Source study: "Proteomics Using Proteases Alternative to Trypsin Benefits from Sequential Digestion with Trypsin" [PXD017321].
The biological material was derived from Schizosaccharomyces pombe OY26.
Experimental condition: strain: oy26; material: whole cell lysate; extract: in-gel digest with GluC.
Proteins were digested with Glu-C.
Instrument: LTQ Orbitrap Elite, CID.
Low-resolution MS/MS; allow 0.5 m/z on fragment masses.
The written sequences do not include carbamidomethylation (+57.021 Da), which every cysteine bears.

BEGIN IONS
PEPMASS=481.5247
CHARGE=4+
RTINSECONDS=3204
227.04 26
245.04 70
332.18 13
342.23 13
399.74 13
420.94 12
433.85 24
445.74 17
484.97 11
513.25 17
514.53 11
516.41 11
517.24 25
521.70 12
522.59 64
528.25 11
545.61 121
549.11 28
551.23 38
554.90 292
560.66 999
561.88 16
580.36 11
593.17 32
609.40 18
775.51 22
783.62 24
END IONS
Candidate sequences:
1) GERLVGVSAKRQAVINPE [strong, 90%]
Modifications: none | Calculated mass: 1922.0698 Da | Cleavages seen: 1 of 17 | Species: Schizosaccharomyces pombe | Observed mass: 1922.070 Da | Specificity: one end was not made by the enzyme
Assigned peaks:
227.04	y2-H2O
245.04	y2
560.66	b16³⁺